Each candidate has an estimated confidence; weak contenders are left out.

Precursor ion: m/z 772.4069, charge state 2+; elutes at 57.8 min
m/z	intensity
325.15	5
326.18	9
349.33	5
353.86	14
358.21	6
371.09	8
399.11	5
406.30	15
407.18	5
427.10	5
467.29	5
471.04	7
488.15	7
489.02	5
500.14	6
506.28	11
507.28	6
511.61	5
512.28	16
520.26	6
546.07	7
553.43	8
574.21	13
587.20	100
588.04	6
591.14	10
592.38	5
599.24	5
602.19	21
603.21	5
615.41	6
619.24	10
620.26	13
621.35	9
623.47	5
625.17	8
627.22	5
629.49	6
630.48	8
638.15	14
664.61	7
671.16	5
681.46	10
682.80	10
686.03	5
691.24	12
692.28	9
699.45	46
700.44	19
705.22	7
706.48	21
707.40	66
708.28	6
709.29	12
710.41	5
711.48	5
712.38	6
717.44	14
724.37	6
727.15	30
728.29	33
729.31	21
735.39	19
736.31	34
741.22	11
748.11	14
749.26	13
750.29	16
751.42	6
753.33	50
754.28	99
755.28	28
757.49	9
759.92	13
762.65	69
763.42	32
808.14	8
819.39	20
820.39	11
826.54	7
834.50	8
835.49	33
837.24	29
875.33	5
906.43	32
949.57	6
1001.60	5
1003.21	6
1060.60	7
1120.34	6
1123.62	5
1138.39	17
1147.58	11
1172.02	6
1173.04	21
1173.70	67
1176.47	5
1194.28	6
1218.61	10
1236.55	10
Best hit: GANGAPGIAGAPGFPGAR(+6.02)
Confidence in the match: 90%
PTMs: a heavy SILAC label on R18
Chemical formula: C61[13C]6H104N22O20
Calculated monoisotopic mass: 1542.7999 Da
Precursor mass error: -0.4 ppm
Bonds covered: 6 of 17
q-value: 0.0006
Protein match: Collagen alpha-1(I) chain (Col1a1, P11087)
Protein positions: 387-404
Protein's organism: Mus musculus
Neutral mass: 1542.799 Da
Order not shown by the fragments: G1-A5, P6-I8, G10-A11, P12-G13, P15-R18
Identified fragments: 406.30: y4 | 553.43: y5 | 707.40: y7 | 835.49: y9 | 906.43: y10 | 1173.70: y13 | 587.20: y13^2 | 371.09: b5 | 638.15: b8 | 709.29: b9 | 837.24: b11 | 1138.39: b14 | 620.26: b8-H2O | 691.24: b9-H2O | 819.39: b11-H2O | 1218.61: b15-NH3 | 407.18: y4 M+1 | 708.28: y7 M+1 | 710.41: b9 M+1

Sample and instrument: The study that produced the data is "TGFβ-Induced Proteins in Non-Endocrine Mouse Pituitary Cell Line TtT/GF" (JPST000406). Source organism: Mus musculus. Proteolysis: trypsin. The experiment used LTQ Orbitrap as its mass spectrometer. Fragment m/z values are accurate only to about 0.5.